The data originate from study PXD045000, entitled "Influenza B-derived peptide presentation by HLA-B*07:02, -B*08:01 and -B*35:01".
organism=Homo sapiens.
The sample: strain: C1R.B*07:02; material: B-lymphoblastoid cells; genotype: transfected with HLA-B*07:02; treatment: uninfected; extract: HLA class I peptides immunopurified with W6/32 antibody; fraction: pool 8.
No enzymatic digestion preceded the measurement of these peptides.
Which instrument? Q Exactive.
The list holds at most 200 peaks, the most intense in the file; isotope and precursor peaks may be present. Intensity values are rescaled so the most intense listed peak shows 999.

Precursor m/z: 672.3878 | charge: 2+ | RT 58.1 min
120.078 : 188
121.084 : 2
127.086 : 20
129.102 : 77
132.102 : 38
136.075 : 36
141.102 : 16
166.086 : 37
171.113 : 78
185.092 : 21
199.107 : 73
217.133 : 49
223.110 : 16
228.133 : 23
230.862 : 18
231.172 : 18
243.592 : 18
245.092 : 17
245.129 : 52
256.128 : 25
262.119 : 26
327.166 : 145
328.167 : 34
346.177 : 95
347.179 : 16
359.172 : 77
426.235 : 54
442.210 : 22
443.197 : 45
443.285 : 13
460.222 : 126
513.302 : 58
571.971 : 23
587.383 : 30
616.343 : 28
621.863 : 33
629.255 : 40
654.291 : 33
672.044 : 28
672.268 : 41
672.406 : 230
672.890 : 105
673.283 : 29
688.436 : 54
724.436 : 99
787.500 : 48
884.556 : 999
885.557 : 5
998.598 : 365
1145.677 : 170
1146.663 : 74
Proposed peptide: TPFNPVTVRSII (99%)
Formula: C62H102N16O17
Share of listed intensity explained: 65%
Bonds covered: 8 of 11
Source protein: Programmed cell death protein 6 (PDCD6, O75340)
Residues: 58-69
Species: Homo sapiens
Order not shown by the fragments: V8-I11
Peak assignments: imm(F) = 120.078, y1 = 132.102, a2 = 171.113, b2 = 199.107, internal-PF-CO = 217.133, internal-PF = 245.129, internal-FN = 262.119, b3 = 346.177, b3 isotope = 347.179, internal-PFN = 359.172, b4-H2O = 442.210, b4-NH3 = 443.197, b4 = 460.222, y5 = 587.383, y11^2 = 621.863, y6 = 688.436, y7 = 787.500, y8 = 884.556, y8 isotope = 885.557, y9 = 998.598, y10 = 1145.677